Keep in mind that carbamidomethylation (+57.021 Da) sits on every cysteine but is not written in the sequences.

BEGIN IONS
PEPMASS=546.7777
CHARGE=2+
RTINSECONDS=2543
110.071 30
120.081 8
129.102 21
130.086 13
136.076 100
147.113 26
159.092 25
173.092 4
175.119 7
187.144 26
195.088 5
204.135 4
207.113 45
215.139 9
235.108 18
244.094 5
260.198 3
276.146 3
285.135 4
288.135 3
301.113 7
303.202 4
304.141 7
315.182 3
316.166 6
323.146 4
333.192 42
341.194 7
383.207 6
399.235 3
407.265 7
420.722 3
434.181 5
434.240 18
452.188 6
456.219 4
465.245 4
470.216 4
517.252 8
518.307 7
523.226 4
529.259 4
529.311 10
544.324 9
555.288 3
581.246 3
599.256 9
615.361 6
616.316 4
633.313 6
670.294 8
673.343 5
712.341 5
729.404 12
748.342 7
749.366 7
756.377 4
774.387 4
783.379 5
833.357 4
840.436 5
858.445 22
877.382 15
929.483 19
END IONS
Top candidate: YAENAHFIK, probability 0.99
Modified residues: none
Monoisotopic mass: 1091.5400 Da
Share of listed intensity explained: 54%
Measured neutral mass: 1091.541 Da
Ion assignments: y1 at 147.113, y2 at 260.198, y3 at 407.265, y4 at 544.324, y5 at 615.361, y6 at 729.404, y7 at 858.445, y8 at 929.483, y8^2 at 465.245, b2 at 235.108, b7 at 833.357, y1-H2O at 129.102, y1-NH3 at 130.086, y7-H2O at 840.436, y7-H2O^2 at 420.722, a2 at 207.113, internal EN at 244.094, internal HF at 285.135, internal NAH at 323.146, internal ENAH at 452.188, internal NAHF at 470.216, imm(H) at 110.071, imm(F) at 120.081, imm(Y) at 136.076

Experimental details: Digest: trypsin. The mass spectrometer used was Orbitrap Exploris 480, with HCD as the fragmentation method.